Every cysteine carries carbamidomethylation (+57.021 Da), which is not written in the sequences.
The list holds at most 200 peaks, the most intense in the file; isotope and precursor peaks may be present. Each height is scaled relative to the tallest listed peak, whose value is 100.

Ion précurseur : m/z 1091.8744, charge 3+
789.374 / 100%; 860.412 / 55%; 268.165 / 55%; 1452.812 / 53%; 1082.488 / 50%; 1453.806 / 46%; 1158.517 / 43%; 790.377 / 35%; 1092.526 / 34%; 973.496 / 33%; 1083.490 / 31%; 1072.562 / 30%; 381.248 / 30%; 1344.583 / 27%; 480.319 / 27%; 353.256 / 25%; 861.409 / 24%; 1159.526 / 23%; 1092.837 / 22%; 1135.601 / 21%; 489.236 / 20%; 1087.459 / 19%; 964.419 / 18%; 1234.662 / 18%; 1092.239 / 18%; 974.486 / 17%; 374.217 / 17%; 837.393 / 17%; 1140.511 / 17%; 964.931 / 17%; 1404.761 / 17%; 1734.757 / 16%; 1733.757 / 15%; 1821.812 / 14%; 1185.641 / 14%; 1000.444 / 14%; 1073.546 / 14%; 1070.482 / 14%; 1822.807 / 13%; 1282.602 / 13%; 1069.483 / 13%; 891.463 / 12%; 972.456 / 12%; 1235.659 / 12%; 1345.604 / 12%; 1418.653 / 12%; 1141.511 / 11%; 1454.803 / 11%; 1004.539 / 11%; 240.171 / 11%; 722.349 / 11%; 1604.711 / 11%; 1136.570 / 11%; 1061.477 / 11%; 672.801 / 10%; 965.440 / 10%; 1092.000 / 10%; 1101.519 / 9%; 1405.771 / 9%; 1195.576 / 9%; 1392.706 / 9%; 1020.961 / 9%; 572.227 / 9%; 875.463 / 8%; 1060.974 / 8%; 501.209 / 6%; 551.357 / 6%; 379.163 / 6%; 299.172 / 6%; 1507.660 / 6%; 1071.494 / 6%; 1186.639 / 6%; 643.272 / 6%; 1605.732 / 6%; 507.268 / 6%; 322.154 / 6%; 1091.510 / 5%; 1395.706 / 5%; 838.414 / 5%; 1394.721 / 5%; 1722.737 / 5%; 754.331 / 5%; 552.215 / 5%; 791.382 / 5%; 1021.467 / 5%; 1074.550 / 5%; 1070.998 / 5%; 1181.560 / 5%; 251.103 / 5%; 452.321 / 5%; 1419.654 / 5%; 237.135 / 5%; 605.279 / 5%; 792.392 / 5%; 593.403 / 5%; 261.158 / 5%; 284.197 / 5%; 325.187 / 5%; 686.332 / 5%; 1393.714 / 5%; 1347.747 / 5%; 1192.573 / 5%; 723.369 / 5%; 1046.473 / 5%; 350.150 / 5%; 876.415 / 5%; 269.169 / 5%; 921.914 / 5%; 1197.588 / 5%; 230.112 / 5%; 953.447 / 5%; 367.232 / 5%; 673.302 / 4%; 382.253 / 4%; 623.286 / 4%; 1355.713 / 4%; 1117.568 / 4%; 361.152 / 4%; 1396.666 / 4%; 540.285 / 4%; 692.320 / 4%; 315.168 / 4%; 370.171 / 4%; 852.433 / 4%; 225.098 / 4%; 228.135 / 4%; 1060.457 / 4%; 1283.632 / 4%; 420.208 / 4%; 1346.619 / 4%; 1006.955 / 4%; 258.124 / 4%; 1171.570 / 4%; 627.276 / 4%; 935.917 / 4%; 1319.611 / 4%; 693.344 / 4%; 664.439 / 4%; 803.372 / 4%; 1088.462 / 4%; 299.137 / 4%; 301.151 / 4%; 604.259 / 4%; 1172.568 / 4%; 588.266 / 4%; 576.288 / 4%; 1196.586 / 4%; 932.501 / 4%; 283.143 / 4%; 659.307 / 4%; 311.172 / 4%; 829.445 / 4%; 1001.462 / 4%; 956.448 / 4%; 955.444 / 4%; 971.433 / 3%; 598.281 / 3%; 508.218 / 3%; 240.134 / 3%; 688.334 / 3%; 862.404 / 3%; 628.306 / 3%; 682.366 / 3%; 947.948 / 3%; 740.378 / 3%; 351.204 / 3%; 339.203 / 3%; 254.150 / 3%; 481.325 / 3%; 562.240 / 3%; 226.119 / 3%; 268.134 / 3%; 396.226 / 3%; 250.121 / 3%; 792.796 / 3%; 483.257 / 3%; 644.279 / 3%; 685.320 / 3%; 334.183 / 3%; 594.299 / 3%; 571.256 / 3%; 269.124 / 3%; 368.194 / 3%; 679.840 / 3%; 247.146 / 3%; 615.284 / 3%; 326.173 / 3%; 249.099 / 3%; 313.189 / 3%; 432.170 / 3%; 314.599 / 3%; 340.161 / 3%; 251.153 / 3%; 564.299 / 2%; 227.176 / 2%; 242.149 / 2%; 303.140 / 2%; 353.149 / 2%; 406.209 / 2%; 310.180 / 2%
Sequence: unidentified
Neutral mass: 3272.601 Da

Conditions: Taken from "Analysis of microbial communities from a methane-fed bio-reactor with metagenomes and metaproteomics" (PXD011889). The sample: organism: bioreactor microbial community (Methylocystis, Pseudoxanthomonas, Meiothermus); treatment: methane with selenate as electron acceptor. For digestion, trypsin was used. The measurements used Q Exactive Plus as the mass spectrometer and HCD for fragmentation.